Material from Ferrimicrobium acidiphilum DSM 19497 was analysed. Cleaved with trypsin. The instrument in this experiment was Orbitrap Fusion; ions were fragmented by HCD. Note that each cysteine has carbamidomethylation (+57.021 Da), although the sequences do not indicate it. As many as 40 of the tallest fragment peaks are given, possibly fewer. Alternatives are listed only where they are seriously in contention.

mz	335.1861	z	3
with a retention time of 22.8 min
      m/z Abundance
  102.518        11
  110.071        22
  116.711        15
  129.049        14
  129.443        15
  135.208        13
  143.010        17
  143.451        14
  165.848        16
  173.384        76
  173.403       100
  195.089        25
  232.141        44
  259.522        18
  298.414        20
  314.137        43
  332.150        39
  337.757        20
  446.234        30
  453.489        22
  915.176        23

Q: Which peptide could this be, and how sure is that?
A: HGHILVDGR
Posterior probability: 99%
Could also be: none found

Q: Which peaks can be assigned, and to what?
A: 110.07 [immonium H]; 195.09 [b2]; 232.14 [y2]; 314.14 [b3-H2O]; 332.15 [b3]; 446.23 [y4]

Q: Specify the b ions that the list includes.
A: b2 and b3.

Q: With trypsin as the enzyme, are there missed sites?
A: Count: 0.